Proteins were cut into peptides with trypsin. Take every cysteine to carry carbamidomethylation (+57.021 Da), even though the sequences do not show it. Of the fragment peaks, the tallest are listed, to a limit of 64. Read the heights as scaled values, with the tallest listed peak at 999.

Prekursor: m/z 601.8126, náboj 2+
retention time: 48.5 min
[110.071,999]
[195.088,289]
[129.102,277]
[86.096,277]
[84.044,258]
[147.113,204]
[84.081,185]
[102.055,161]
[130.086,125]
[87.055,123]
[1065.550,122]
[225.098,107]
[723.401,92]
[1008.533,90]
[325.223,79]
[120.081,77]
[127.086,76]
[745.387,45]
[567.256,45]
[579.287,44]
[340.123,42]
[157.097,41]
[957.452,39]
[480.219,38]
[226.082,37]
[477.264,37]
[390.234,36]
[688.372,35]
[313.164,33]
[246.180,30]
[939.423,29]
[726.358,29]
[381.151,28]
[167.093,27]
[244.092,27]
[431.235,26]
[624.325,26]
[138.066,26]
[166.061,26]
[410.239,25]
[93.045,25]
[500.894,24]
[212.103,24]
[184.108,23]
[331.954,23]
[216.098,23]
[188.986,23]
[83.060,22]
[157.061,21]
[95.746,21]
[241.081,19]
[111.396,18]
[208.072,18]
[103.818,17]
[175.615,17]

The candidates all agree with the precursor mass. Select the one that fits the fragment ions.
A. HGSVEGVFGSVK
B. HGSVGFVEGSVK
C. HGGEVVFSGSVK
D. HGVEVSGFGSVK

Answer: C
Matched b and y fragment ions: 8 for A, 7 for B, 14 for C and 7 for D.

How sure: firm, 99%
Interpreted peaks: 147.113 -> y1, 246.180 -> y2, 390.234 -> y4, 477.264 -> y5, 624.325 -> y6, 723.401 -> y7, 1008.533 -> y10, 1065.550 -> y11, 195.088 -> b2, 381.151 -> b4, 480.219 -> b5, 579.287 -> b6, 726.358 -> b7, 957.452 -> b10, 129.102 -> y1-18, 130.086 -> y1-17, 939.423 -> b10-18, 167.093 -> a2, 226.082 -> internal-GGE-18, 244.092 -> internal-GGE, 84.044 -> imm. E-18, 84.081 -> imm. K-17, 102.055 -> imm. E, 110.071 -> imm. H, 120.081 -> imm. F